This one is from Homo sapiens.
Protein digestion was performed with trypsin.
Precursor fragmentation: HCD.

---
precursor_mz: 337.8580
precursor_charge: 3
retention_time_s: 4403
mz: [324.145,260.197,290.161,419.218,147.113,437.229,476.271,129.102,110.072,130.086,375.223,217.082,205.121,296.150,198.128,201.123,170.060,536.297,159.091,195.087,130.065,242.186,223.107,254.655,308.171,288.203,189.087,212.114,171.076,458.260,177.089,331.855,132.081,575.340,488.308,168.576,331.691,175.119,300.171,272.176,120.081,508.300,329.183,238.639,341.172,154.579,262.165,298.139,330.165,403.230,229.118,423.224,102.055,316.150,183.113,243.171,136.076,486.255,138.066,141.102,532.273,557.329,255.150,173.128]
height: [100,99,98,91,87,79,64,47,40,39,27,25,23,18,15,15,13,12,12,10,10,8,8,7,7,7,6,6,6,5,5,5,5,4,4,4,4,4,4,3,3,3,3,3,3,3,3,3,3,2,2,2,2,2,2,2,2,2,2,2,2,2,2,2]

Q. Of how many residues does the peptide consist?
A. Its length is 8 residues.

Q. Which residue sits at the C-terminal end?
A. K (lysine).

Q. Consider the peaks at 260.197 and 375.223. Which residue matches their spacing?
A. The spacing comes out at 115.026. That corresponds to aspartate (D), residue mass 115.027.

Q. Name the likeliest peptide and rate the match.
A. HWLVTDIK (near certain, 99%)

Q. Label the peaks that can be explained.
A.
H immonium: 110.072
y1-H2O: 129.102
y1-NH3: 130.086
y1: 147.113
W immonium: 159.091
internal-VT-CO: 173.128
internal-VT-H2O: 183.113
internal-TD-CO: 189.087
internal-VT: 201.123
internal-TD: 217.082
internal-DI: 229.118
y4++: 238.639
y2-H2O: 242.186
y2-NH3: 243.171
y2: 260.197
internal-WL-CO: 272.176
a2: 296.150
internal-VTD-H2O: 298.139
internal-WL: 300.171
internal-VTD: 316.150
b2: 324.145
internal-TDI: 330.165
precursor-H2O+++: 331.855
y3: 375.223
b3-H2O: 419.218
b3: 437.229
y4-H2O: 458.260
y4: 476.271
a4: 508.300
b4: 536.297
y5-H2O: 557.329
y5: 575.340

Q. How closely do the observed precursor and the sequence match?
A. That is an error of -2.7 ppm, since the calculated m/z is 337.8589.